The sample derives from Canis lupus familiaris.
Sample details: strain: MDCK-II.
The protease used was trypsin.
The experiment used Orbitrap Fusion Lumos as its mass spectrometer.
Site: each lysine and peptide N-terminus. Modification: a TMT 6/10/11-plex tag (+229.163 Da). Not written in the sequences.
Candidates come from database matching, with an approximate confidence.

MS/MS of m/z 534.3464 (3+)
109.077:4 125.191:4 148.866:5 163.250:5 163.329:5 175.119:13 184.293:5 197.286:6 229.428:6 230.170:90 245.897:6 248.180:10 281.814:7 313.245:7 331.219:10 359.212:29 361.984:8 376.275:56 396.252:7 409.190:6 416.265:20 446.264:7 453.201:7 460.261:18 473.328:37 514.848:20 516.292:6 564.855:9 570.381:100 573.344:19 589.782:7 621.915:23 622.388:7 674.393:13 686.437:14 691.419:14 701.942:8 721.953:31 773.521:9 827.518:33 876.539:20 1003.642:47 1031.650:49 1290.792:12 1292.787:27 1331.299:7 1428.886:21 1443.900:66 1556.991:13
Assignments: cleaved tag 230.170; a1 331.219; b1 359.212; y1 376.275; b2 460.261; y2 473.328; y5 2+ 514.848; b6 2+ 564.855; y3 570.381; b3 573.344; y7 2+ 621.915; b4 674.393; b5 1031.650
First choice: ETITKPPK
Reliability: secure
Runners-up: none close
Modifications: only the fixed ones
Theoretical neutral mass: 1600.0168 Da
Error: +0.3 ppm
Share of listed intensity explained: 50%
Bonds covered: 7 of 7
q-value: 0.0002